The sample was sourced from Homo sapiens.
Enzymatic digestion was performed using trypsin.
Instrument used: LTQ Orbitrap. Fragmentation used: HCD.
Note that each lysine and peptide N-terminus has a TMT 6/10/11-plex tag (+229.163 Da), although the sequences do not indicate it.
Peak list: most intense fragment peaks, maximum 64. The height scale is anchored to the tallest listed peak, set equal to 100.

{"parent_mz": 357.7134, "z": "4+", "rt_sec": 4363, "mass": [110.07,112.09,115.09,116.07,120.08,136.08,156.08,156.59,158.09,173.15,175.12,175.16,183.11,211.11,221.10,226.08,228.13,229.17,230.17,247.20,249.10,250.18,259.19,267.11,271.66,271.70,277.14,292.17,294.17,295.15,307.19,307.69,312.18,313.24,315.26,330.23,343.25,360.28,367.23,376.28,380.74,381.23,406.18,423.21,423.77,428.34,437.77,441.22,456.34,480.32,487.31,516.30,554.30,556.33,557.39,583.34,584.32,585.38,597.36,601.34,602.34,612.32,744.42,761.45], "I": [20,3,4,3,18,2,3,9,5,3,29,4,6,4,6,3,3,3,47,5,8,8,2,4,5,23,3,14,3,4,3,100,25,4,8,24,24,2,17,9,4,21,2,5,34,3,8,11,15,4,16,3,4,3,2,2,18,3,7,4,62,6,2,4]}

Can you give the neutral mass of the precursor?
It comes to 1426.824 Da, via (m/z − 1.00728) × 4.

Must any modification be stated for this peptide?
None.

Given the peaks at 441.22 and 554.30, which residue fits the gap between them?
The gap comes to 113.08. The residue that fits is leucine or isoleucine (L/I), residue mass 113.08.

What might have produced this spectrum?
LRDFLLEHR, firm

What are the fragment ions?
110.07 imm. H | 112.09 imm. R-NH3 | 120.08 imm. F | 156.59 y(2)++ | 158.09 y(1)-NH3+ | 175.12 y(1)+ | 230.17 whole tag | 249.10 int(EH-H2O) | 250.18 b(2)++ | 267.11 int(EH) | 294.17 y(2)-H2O+ | 295.15 y(2)-NH3+ | 307.69 b(3)++ | 312.18 y(2)+ | 315.26 a(1)+ | 343.25 b(1)+ | 381.23 b(4)++ | 423.21 y(3)-H2O+ | 437.77 b(5)++ | 441.22 y(3)+ | 554.30 y(4)+ | 597.36 b(3)-NH3+ | 744.42 b(4)-NH3+ | 761.45 b(4)+

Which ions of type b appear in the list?
b1, b2, b3, b4 and b5.

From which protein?
Syntaxin-18 (STX18, Q9P2W9), residues 63 to 71.

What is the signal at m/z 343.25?
Peak m/z 343.25 -> b(1)+: the first residue (L), charge 1+.